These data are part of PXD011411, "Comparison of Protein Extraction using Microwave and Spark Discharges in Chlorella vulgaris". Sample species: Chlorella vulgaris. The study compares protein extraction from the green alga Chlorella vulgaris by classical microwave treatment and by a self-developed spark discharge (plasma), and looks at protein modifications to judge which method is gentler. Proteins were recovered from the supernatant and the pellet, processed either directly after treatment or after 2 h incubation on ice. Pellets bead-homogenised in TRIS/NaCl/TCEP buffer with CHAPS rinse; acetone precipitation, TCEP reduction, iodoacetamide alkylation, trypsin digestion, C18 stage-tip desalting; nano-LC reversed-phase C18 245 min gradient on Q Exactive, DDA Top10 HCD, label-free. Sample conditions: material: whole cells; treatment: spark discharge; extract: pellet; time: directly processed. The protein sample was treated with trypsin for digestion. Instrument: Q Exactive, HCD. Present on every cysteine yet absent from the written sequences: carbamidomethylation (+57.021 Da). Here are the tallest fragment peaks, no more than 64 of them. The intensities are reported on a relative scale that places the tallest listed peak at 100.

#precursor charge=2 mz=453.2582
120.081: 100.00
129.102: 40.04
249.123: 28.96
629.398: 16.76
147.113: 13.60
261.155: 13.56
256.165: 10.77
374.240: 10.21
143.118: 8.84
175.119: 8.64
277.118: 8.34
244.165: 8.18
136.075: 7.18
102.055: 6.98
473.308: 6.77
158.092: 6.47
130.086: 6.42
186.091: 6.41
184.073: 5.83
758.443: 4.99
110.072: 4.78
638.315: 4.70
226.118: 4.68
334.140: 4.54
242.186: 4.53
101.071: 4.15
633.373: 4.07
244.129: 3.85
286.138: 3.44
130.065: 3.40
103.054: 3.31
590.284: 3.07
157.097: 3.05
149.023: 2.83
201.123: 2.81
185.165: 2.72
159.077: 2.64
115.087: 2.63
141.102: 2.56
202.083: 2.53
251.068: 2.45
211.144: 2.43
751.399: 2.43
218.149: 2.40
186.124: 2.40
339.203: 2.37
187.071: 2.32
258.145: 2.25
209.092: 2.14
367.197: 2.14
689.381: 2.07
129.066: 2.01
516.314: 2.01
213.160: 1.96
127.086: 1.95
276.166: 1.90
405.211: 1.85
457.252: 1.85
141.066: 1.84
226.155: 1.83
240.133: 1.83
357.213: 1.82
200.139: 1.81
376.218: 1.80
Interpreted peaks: imm(F) at 120.081; y1-18 at 129.102; a2 at 249.123; y6 at 629.398; y1 at 147.113; y2 at 261.155; GVV internal at 256.165; y3 at 374.240; b2 at 277.118; imm(E) at 102.055; y4 at 473.308; y1-17 at 130.086; y7 at 758.443; b3 at 334.140; y2-17 at 244.129; EGV internal at 286.138; GV internal at 157.097; VL-28 internal at 185.165; EG-28 internal at 159.077; EG internal at 187.071; VL internal at 213.160; y3-17 at 357.213
Candidate sequences:
#1 FEGVVLNK	99%
Chemical formula: C42H68N10O12
Theoretical neutral mass: 904.5018 Da
Explained intensity: 67%
Backbone bonds with an ion: 7 of 7
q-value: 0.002
Taxon: Chlorella vulgaris
Observed mass: 904.502 Da
Order taken from the database: none